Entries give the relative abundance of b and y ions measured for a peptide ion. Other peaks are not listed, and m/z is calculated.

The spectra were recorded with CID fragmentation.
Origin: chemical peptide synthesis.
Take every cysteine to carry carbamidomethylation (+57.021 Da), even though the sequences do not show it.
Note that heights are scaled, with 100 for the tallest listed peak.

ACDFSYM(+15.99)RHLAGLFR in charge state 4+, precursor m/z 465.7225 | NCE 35
[175.119, 0.3] "y_1"
[218.139, 0.1] "y_3++"
[232.075, 3.8] "b_2"
[271.829, 0.1] "y_7+++"
[282.169, 0.1] "y_5++"
[322.187, 0.4] "y_2"
[323.863, 0.1] "y_8+++"
[338.711, 0.8] "y_6++"
[347.102, 0.9] "b_3"
[372.875, 0.2] "y_9+++"
[395.492, 0.7] "b_9+++"
[407.240, 0.2] "y_7++"
[427.229, 0.8] "y_10+++"
[433.187, 2.6] "b_10+++"
[435.271, 0.7] "y_3"
[456.866, 10.3] "b_11+++"
[485.291, 0.4] "y_8++"
[492.293, 3.9] "y_4"
[494.170, 0.4] "b_4"
[505.263, 12.2] "y_12+++"
[513.568, 0.2] "b_13+++"
[524.205, 0.2] "b_8++"
[543.605, 100.0] "y_13+++"
[558.808, 0.7] "y_9++"
[563.330, 3.1] "y_5"
[581.202, 0.3] "b_5"
[592.734, 2.2] "b_9++"
[640.340, 1.1] "y_10++"
[649.276, 0.9] "b_10++"
[676.414, 0.6] "y_6"
[683.856, 1.9] "y_11++"
[684.795, 0.4] "b_11++"
[713.306, 0.3] "b_12++"
[744.266, 0.1] "b_6"
[757.390, 0.5] "y_12++"
[769.848, 0.1] "b_13++"
[813.473, 0.1] "y_7"
[814.904, 0.1] "y_13++"
[843.382, 0.1] "b_14++"
[894.919, 0.1] "y_14++"
[969.574, 0.1] "y_8"
[1047.402, 0.1] "b_8"
[1184.461, 0.1] "b_9"

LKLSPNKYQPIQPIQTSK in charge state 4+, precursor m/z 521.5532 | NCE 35
[147.113, 0.1] "y_1"
[168.100, 0.1] "y_3++"
[178.139, 0.1] "b_3++"
[232.129, 0.4] "y_4++"
[234.145, 0.3] "y_2"
[242.186, 1.6] "b_2"
[261.169, 0.5] "b_7+++"
[270.181, 0.4] "b_5++"
[315.524, 0.2] "b_8+++"
[327.203, 1.0] "b_6++"
[335.193, 1.2] "y_3"
[337.198, 39.0] "y_6++"
[355.270, 0.4] "b_3"
[358.210, 1.1] "b_9+++"
[390.561, 13.1] "b_10+++"
[401.227, 7.1] "y_7++"
[428.255, 87.9] "b_11+++"
[442.302, 1.7] "b_4"
[457.769, 6.8] "y_8++"
[463.251, 13.4] "y_4"
[477.605, 1.3] "y_12+++"
[503.293, 8.6] "b_13+++"
[506.295, 2.3] "y_9++"
[536.811, 23.9] "b_9++"
[539.355, 0.3] "b_5"
[540.987, 10.5] "b_14+++"
[547.970, 0.4] "y_14+++"
[570.325, 0.2] "y_10++"
[576.335, 2.0] "y_5"
[583.673, 1.0] "b_15+++"
[585.338, 15.6] "b_10++"
[614.676, 1.4] "y_16+++"
[617.356, 0.5] "b_16+++"
[641.880, 34.4] "b_11++"
[646.367, 1.1] "b_17+++"
[653.398, 0.4] "b_6"
[657.374, 0.6] "y_17+++"
[673.388, 100.0] "y_6"
[705.909, 50.5] "b_12++"
[754.435, 0.7] "b_13++"
[781.493, 0.5] "b_7"
[801.446, 34.6] "y_7"
[810.977, 0.7] "b_14++"
[821.452, 0.2] "y_14++"
[914.531, 0.4] "y_8"
[925.530, 0.1] "b_16++"
[944.556, 0.7] "b_8"
[985.557, 0.1] "y_17++"
[1011.583, 0.1] "y_9"
[1072.615, 0.1] "b_9"
[1169.668, 0.2] "b_10"

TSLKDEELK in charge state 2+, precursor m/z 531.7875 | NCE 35
[189.087, 5.9] "b_2"
[260.197, 77.7] "y_2"
[302.171, 1.8] "b_3"
[317.158, 0.1] "y_5++"
[337.671, 0.1] "b_6++"
[381.206, 3.2] "y_6++"
[389.239, 8.0] "y_3"
[402.193, 0.4] "b_7++"
[430.266, 5.1] "b_4"
[437.748, 47.3] "y_7++"
[458.735, 0.3] "b_8++"
[481.264, 27.4] "y_8++"
[518.282, 32.8] "y_4"
[545.293, 21.7] "b_5"
[633.309, 47.3] "y_5"
[674.336, 10.5] "b_6"
[761.404, 42.7] "y_6"
[803.378, 100.0] "b_7"
[874.488, 25.8] "y_7"
[916.462, 28.7] "b_8"
[961.520, 1.7] "y_8"

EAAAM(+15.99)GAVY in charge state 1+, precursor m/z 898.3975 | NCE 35
[272.124, 0.1] "b_3"
[281.150, 0.2] "y_2"
[343.161, 0.3] "b_4"
[352.187, 0.1] "y_3"
[409.208, 0.1] "y_4"
[490.197, 5.5] "b_5"
[547.218, 5.6] "b_6"
[556.244, 6.8] "y_5"
[618.255, 37.2] "b_7"
[627.281, 6.4] "y_6"
[698.318, 7.3] "y_7"
[717.324, 100.0] "b_8"
[769.355, 0.3] "y_8"

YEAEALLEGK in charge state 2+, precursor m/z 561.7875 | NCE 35
[204.134, 4.1] "y_2"
[293.113, 38.3] "b_2"
[333.177, 6.8] "y_3"
[364.150, 7.5] "b_3"
[415.735, 0.5] "y_8++"
[446.261, 10.2] "y_4"
[480.256, 0.2] "y_9++"
[493.193, 5.6] "b_4"
[630.382, 14.4] "y_6"
[677.314, 5.5] "b_6"
[759.425, 16.0] "y_7"
[790.398, 5.4] "b_7"
[830.462, 100.0] "y_8"
[919.441, 5.3] "b_8"
[959.504, 4.7] "y_9"
[976.462, 0.6] "b_9"

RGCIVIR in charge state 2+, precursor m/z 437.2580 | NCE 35
[175.119, 66.7] "y_1"
[214.130, 1.3] "b_2"
[244.126, 9.5] "b_4++"
[288.203, 9.1] "y_2"
[293.660, 9.2] "b_5++"
[330.697, 3.2] "y_5++"
[350.202, 2.4] "b_6++"
[359.207, 4.5] "y_6++"
[374.160, 6.4] "b_3"
[387.271, 9.0] "y_3"
[487.245, 18.8] "b_4"
[500.355, 16.3] "y_4"
[586.313, 70.7] "b_5"
[660.386, 16.4] "y_5"
[699.397, 100.0] "b_6"
[717.408, 49.1] "y_6"

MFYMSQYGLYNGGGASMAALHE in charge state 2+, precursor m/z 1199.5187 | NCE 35
[398.203, 5.1] "y_3"
[442.180, 10.8] "b_3"
[469.241, 11.0] "y_4"
[500.729, 0.2] "y_11++"
[540.278, 10.0] "y_5"
[573.220, 6.7] "b_4"
[639.283, 6.6] "y_13++"
[660.252, 3.7] "b_5"
[671.318, 11.0] "y_6"
[724.335, 2.9] "y_15++"
[758.350, 27.4] "y_7"
[788.311, 14.2] "b_6"
[805.867, 3.0] "y_16++"
[829.387, 12.2] "y_8"
[869.896, 4.1] "y_17++"
[886.409, 17.7] "y_9"
[913.412, 10.1] "y_18++"
[943.430, 16.6] "y_10"
[951.374, 26.2] "b_7"
[978.933, 13.1] "y_19++"
[1000.452, 65.5] "y_11"
[1008.395, 10.4] "b_8"
[1060.464, 19.0] "y_20++"
[1114.495, 90.2] "y_12"
[1121.479, 39.7] "b_9"
[1125.992, 17.2] "b_21++"
[1133.998, 10.4] "y_21++"
[1277.558, 96.0] "y_13"
[1284.543, 30.9] "b_10"
[1390.642, 24.2] "y_14"
[1398.586, 21.2] "b_11"
[1447.663, 100.0] "y_15"
[1455.607, 6.9] "b_12"
[1512.629, 7.7] "b_13"
[1569.650, 6.3] "b_14"
[1610.727, 51.4] "y_16"
[1640.687, 12.0] "b_15"
[1727.719, 3.4] "b_16"
[1738.785, 11.2] "y_17"
[1825.817, 23.0] "y_18"
[1858.760, 4.8] "b_17"
[1929.797, 10.3] "b_18"
[1956.858, 2.5] "y_19"

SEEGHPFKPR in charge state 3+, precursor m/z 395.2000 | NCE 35
[175.119, 0.7] "y_1"
[200.637, 0.6] "y_3++"
[217.082, 20.8] "b_2"
[270.606, 0.4] "b_5++"
[272.172, 1.2] "y_2"
[274.171, 1.5] "y_4++"
[319.132, 0.4] "b_6++"
[322.698, 12.9] "y_5++"
[346.124, 2.2] "b_3"
[391.227, 0.1] "y_6++"
[400.267, 1.0] "y_3"
[403.146, 0.4] "b_4"
[419.738, 19.0] "y_7++"
[456.714, 2.4] "b_8++"
[484.259, 100.0] "y_8++"
[505.241, 1.2] "b_9++"
[540.205, 7.2] "b_5"
[547.335, 0.9] "y_4"
[548.780, 10.8] "y_9++"
[637.258, 0.2] "b_6"
[644.388, 4.7] "y_5"
[781.447, 0.1] "y_6"
[784.326, 0.1] "b_7"
[838.468, 0.1] "y_7"

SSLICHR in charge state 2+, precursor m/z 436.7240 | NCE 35
[175.071, 17.5] "b_2"
[175.119, 17.5] "y_1"
[288.155, 25.1] "b_3"
[293.150, 13.6] "y_4++"
[312.178, 16.3] "y_2"
[349.668, 81.2] "b_6++"
[349.692, 81.2] "y_5++"
[393.208, 30.9] "y_6++"
[401.239, 18.8] "b_4"
[472.209, 100.0] "y_3"
[561.270, 5.8] "b_5"
[585.293, 72.9] "y_4"
[698.329, 30.7] "b_6"
[698.377, 30.7] "y_5"
[785.409, 1.5] "y_6"

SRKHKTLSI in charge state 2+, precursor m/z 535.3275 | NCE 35
[219.134, 10.9] "y_2"
[244.140, 5.5] "b_2"
[255.151, 0.1] "b_4++"
[281.184, 0.4] "y_5++"
[319.198, 11.8] "b_5++"
[332.218, 3.4] "y_3"
[369.722, 6.0] "b_6++"
[372.235, 35.8] "b_3"
[426.264, 100.0] "b_7++"
[433.266, 3.7] "y_4"
[469.780, 93.8] "b_8++"
[509.294, 18.2] "b_4"
[561.361, 16.1] "y_5"
[637.389, 45.8] "b_5"
[698.420, 24.8] "y_6"
[738.437, 8.2] "b_6"
[826.515, 8.0] "y_7"
[851.521, 8.6] "b_7"
[938.553, 0.6] "b_8"
[982.616, 0.2] "y_8"

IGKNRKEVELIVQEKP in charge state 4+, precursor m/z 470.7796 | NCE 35
[150.108, 0.1] "b_3++"
[171.113, 0.4] "b_2"
[187.108, 0.3] "y_3++"
[244.166, 4.4] "y_2"
[251.137, 5.9] "y_4++"
[285.180, 0.3] "b_5++"
[299.208, 0.2] "b_3"
[300.671, 35.2] "y_5++"
[309.191, 0.2] "b_8+++"
[349.227, 0.4] "b_6++"
[352.205, 0.7] "b_9+++"
[357.213, 3.6] "y_6++"
[373.208, 12.6] "y_3"
[389.900, 8.4] "b_10+++"
[413.748, 2.0] "b_7++"
[413.755, 2.0] "y_7++"
[427.594, 100.0] "b_11+++"
[460.617, 77.4] "b_12+++"
[463.283, 2.0] "b_8++"
[489.956, 0.2] "y_12+++"
[501.267, 52.6] "y_4"
[503.303, 26.9] "b_13+++"
[527.804, 3.5] "b_9++"
[527.811, 3.5] "y_9++"
[527.970, 3.5] "y_13+++"
[546.318, 6.1] "b_14+++"
[569.352, 0.5] "b_5"
[570.668, 1.1] "y_14+++"
[584.346, 28.1] "b_10++"
[589.676, 54.7] "y_15+++"
[592.332, 0.4] "y_10++"
[600.335, 38.0] "y_5"
[640.888, 69.0] "b_11++"
[690.422, 20.3] "b_12++"
[713.419, 1.8] "y_6"
[734.430, 0.5] "y_12++"
[754.451, 4.4] "b_13++"
[818.973, 19.3] "b_14++"
[826.489, 0.4] "b_7"
[826.503, 0.4] "y_7"
[883.020, 0.1] "b_15++"
[1054.600, 0.1] "b_9"
[1054.614, 0.1] "y_9"
[1183.657, 0.1] "y_10"

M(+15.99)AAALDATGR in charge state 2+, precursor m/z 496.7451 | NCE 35
[175.119, 1.7] "y_1"
[219.080, 43.8] "b_2"
[232.140, 6.2] "y_2"
[290.117, 43.1] "b_3"
[316.672, 0.7] "y_6++"
[333.188, 13.0] "y_3"
[352.190, 0.3] "y_7++"
[361.154, 31.0] "b_4"
[387.709, 2.1] "y_8++"
[404.225, 20.1] "y_4"
[423.227, 0.4] "y_9++"
[474.238, 34.1] "b_5"
[519.252, 62.0] "y_5"
[589.265, 11.4] "b_6"
[632.336, 74.8] "y_6"
[660.302, 5.3] "b_7"
[703.373, 100.0] "y_7"
[761.350, 3.4] "b_8"
[774.410, 59.7] "y_8"
[818.371, 0.9] "b_9"
[845.448, 3.9] "y_9"